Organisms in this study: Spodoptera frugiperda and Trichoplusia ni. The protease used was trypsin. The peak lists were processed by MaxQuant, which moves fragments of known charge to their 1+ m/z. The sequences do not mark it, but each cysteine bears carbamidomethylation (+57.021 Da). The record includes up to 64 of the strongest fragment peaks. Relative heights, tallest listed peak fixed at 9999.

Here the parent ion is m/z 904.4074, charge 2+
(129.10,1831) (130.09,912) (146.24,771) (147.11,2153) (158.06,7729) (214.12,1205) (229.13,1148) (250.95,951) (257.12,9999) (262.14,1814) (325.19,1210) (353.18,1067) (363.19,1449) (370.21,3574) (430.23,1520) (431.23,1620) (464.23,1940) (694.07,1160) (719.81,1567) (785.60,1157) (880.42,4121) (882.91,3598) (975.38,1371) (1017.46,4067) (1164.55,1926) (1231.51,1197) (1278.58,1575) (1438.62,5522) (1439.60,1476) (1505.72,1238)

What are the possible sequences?
[Carbamyl]-NVLCNFHGMDLTTDK
Match probability: 90%

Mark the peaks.
y1+	147.11
y2+	262.14
y3+	363.19
y4+	464.23
y8+	880.42
y9+	1017.46
y10+	1164.55
y11+	1278.58
y12+	1438.62
y12++	719.81
b1+	158.06
b2+	257.12
b3+	370.21
b10+	1231.51
y1-H2O+	129.10
y1-NH3+	130.09
b3-NH3+	353.18
a2+	229.13

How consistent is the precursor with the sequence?
The calculated m/z is 904.4087, so the error is -1.5 ppm.

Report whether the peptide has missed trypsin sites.
None were missed.

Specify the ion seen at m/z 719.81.
m/z 719.81 is due to y12++, that is, the last 12 residues (CNFHGMDLTTDK), charge 2+.

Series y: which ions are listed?
y1, y2, y3, y4, y8, y9, y10, y11 and y12.